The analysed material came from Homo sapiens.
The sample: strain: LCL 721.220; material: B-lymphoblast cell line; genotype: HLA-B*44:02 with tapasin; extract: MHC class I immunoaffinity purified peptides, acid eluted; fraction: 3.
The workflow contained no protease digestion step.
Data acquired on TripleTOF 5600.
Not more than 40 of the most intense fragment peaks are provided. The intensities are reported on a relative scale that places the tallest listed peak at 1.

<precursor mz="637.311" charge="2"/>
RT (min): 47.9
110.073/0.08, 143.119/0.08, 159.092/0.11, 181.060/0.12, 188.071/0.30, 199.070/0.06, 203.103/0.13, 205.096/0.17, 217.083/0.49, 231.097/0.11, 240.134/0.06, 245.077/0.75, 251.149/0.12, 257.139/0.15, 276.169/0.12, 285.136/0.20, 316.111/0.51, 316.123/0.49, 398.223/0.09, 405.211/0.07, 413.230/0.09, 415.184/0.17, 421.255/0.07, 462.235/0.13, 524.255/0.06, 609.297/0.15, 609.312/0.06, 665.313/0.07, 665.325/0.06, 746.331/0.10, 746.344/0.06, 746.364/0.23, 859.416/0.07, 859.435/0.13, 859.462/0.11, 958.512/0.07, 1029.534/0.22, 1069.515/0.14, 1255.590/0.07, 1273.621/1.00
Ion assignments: [(110.073, "immonium H"), (159.092, "immonium W"), (205.096, "y_1"), (217.083, "a_2"), (245.077, "b_2"), (251.149, "internal LH"), (257.139, "internal HF-CO"), (276.169, "internal FK"), (285.136, "internal HF"), (316.111, "b_3"), (316.123, "y_2-H2O"), (405.211, "internal FKE"), (413.230, "internal HFK"), (415.184, "b_4"), (421.255, "internal AVLH"), (462.235, "y_3"), (609.297, "y_4"), (665.325, "b_6"), (746.364, "y_5"), (859.435, "y_6"), (958.512, "y_7"), (1029.534, "y_8"), (1069.515, "b_9"), (1273.621, "p")]
Candidate: DEAVLHFKEW
Estimated confidence: almost certain, 99%
Mods: none
Chemical formula: C60H84N14O17
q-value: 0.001
Protein match: Phosphoinositide 3-kinase adapter protein 1 (PIK3AP1, Q6ZUJ8)
Protein's organism: Homo sapiens
Measured neutral mass: 1272.607 Da
Residues the ladder does not order: D1-E2, K8-E9